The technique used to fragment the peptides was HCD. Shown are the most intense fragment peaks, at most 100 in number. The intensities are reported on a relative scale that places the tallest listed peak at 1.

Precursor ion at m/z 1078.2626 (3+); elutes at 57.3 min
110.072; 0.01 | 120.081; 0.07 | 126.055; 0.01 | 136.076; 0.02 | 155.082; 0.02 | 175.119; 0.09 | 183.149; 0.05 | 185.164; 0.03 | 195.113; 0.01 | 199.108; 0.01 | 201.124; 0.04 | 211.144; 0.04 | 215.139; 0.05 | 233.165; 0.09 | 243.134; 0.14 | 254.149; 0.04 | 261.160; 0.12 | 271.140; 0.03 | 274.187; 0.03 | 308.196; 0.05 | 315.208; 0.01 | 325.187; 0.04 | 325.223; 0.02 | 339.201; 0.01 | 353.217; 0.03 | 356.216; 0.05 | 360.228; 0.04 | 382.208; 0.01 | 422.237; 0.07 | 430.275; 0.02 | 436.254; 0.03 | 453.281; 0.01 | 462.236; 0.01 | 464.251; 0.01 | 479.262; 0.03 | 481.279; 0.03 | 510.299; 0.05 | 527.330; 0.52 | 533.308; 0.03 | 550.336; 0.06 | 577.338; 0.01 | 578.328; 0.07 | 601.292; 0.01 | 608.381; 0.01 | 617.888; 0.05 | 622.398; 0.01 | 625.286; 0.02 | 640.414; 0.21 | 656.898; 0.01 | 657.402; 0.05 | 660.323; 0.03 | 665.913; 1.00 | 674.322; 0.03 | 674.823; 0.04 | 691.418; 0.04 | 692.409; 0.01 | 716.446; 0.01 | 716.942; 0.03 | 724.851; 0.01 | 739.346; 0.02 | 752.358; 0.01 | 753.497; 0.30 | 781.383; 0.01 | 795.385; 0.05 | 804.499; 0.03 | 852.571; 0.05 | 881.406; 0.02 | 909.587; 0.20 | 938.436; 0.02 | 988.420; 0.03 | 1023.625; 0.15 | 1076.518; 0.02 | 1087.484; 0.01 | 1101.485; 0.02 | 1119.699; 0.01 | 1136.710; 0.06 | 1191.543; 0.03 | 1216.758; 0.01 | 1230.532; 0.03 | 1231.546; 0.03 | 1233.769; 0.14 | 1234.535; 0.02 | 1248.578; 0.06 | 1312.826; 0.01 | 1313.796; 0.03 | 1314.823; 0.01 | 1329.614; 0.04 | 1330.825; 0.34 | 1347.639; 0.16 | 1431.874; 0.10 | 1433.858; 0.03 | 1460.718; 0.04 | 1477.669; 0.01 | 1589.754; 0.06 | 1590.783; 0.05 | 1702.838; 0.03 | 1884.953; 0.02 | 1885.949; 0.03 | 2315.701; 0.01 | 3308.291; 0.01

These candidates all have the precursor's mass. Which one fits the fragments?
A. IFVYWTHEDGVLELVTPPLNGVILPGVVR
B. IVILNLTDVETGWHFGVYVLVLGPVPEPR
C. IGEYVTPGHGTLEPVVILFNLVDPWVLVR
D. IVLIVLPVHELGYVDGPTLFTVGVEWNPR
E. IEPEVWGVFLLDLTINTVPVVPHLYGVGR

Answer: A
Totals of matched b and y ions: 26 for A, 1 for B, 2 for C, 1 for D and 2 for E.

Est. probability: 0.99
Fragment annotation:
175.119	y1
274.187	y2
430.275	y4
527.330	y5
640.414	y6
753.497	y7
852.571	y8
909.587	y9
1023.625	y10
1136.710	y11
1233.769	y12
1330.825	y13
665.913	y13^2
1431.874	y14
716.446	y14^2
261.160	b2
360.228	b3
1076.518	b8
1191.543	b9
1248.578	b10
1347.639	b11
674.322	b11^2
1460.718	b12
1589.754	b13
795.385	b13^2
1702.838	b14
510.299	y5-NH3
1119.699	y11-NH3
1313.796	y13-NH3
657.402	y13-NH3^2
1329.614	b11-H2O
1884.953	b16-H2O
233.165	a2
155.082	int(PG)
183.149	int(PL-CO)
195.113	int(PP)
199.108	int(TP)
201.124	int(VT)
211.144	int(PL)
215.139	int(LE-CO)
243.134	int(LE)
254.149	int(PGV)
271.140	int(NGV)
308.196	int(PPL)
325.187	int(PLN)
353.217	int(PGVV)
356.216	int(LEL)
382.208	int(PLNG)
422.237	int(PPLN)
479.262	int(PPLNG)
481.279	int(PLNGV)
578.328	int(PPLNGV)
110.072	immonium H
120.081	immonium F
136.076	immonium Y
674.823	b11^2 iso1
1885.949	b16-H2O iso1